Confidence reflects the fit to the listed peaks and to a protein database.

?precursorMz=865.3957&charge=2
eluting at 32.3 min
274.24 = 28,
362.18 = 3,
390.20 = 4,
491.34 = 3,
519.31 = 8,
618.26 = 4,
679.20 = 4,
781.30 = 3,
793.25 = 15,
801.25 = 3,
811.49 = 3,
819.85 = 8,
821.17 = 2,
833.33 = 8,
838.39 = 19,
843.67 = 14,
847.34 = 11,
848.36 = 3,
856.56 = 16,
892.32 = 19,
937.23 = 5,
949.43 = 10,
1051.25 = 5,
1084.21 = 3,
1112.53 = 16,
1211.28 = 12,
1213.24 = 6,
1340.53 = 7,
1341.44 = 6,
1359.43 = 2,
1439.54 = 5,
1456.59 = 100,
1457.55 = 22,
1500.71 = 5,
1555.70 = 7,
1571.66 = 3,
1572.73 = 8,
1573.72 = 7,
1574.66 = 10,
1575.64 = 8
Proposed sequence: [+229.1629]-C[+57.0215]EC[+57.0215]NVGYTQDVR - near certain, 99%
Modified residues: a TMT 6/10/11-plex tag on the N-terminus, carbamidomethylation on C1 and carbamidomethylation on C3
Formula: C67[13C]4H113N20[15N]O25S2
Precursor error: +0.3 ppm
Matched intensity: 72%
Bonds covered: 9 of 11
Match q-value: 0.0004
Source protein: Fibrillin-3 (FBN3, Q75N90)
Protein positions: 433-444
Species: Homo sapiens
Precursor neutral mass: 1728.777 Da
Order not shown by the fragments: T8-D10
Marked peaks:
274.24  y2
362.18  a1
390.20  b1
491.34  a2
519.31  b2
618.26  y5
679.20  b3
781.30  y6
793.25  b4
838.39  y7
856.56  precursor-18^2
892.32  b5
949.43  b6
1112.53  b7
1211.28  y10
1340.53  y11
1439.54  b10-17
1456.59  b10
1457.55  b10 M+1
1555.70  b11

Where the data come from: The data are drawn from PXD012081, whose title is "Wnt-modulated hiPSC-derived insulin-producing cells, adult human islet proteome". The biological material was derived from Homo sapiens. Recorded for this sample: run type: fraction series; material: hiPSC-derived pancreatic endocrine cells and adult pancreatic islets (mixed in TMT pool); extract: basic pH reversed-phase peptide fraction. Peptides were produced with trypsin as the protease. MS/MS on Orbitrap Fusion, fragmentation by CID. Fragment tolerance: 0.5 m/z.